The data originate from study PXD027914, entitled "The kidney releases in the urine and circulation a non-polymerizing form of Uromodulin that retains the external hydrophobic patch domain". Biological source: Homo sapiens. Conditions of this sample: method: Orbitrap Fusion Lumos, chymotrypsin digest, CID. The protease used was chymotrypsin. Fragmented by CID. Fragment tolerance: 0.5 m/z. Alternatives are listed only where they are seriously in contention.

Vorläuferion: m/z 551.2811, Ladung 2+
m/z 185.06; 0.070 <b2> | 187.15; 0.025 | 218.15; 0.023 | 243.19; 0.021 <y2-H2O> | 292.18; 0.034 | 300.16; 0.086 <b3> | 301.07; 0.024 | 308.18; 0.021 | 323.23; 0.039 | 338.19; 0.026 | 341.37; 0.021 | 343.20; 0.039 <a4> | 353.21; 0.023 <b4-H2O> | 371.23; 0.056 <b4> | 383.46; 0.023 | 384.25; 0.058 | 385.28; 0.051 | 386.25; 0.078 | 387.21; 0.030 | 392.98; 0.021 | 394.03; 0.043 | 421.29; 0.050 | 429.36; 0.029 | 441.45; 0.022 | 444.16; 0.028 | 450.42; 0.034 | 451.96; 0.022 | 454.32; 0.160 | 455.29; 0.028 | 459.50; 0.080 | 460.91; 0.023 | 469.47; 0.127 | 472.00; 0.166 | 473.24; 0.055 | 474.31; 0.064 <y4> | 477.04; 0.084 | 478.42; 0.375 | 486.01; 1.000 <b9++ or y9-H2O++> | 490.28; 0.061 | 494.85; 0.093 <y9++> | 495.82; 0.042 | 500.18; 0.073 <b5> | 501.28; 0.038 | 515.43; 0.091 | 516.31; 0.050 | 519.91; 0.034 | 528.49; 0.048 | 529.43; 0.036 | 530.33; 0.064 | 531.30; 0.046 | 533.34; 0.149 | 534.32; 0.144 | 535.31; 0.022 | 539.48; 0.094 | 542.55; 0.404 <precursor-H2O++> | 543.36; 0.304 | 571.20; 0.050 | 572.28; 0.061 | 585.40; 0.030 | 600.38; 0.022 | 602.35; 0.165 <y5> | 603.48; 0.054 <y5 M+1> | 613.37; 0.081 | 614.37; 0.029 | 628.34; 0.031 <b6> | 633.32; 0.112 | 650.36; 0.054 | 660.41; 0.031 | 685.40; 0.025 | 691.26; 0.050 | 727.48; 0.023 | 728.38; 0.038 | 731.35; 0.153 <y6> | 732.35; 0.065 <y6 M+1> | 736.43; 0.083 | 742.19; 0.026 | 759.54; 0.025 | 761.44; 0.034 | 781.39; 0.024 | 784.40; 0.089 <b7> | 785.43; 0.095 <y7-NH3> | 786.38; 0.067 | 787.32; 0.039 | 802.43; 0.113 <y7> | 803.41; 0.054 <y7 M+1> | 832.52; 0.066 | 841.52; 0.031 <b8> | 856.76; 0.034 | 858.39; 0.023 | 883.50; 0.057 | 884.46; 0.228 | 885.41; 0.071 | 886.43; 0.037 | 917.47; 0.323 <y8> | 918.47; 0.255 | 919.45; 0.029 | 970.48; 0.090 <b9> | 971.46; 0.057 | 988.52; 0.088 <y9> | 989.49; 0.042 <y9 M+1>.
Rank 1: IADAEQRGEL
Probability: 99%
Theoretical neutral mass: 1100.5462 Da; Share of listed intensity explained: 41%; Observed mass: 1100.548 Da; Peptide ends: one end was not made by the enzyme